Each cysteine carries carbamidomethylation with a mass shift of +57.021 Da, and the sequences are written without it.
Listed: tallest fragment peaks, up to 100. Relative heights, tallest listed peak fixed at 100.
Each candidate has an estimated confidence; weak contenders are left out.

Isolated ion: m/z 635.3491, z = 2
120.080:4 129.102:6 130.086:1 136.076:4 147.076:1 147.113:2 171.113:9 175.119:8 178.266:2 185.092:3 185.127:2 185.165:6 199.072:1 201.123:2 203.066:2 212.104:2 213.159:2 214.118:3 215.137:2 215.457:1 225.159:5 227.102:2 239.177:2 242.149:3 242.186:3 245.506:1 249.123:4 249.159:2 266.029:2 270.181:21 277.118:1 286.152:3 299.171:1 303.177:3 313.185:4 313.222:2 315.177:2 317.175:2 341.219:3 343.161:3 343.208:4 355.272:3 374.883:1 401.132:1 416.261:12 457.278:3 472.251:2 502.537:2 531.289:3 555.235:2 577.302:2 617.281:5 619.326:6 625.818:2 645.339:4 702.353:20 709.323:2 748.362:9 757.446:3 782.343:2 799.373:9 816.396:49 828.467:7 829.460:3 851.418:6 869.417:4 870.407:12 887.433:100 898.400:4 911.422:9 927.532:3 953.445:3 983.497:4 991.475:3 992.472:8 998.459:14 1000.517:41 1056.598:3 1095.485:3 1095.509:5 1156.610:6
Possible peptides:
* LGVIANGNDIQR (near certain, 99%)
Mods: none
Error: -0.0 ppm
Explained intensity: 64%
Backbone bonds with an ion: 10 of 11
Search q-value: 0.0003
Source protein: Proteasome subunit beta (g.29147, A0A1B6EJL9)
Precursor neutral mass: 1268.684 Da
Explained peaks: 175.119 (y1), 303.177 (y2), 416.261 (y3), 531.289 (y4), 702.353 (y6), 816.396 (y7), 887.433 (y8), 1000.517 (y9), 1156.610 (y11), 171.113 (b2), 270.181 (b3), 286.152 (y2-NH3), 799.373 (y7-NH3), 869.417 (y8-H2O), 870.407 (y8-NH3), 983.497 (y9-NH3), 242.186 (a3), 185.127 (int(IA)), 185.165 (int(VI-CO)), 213.159 (int(VI)), 242.149 (int(IQ)), 299.171 (int(IAN)), 341.219 (int(GVIA)), 343.161 (int(NDI))

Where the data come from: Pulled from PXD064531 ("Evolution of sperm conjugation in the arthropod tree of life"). Experimental condition: organism: Cuerna striata; material: spermatostyles (pooled from several males); extract: SDS-PAGE gel slice, in-gel tryptic digest; fraction: gel slice 3. The peptides come from proteins digested with trypsin. Which instrument? Orbitrap Fusion Lumos.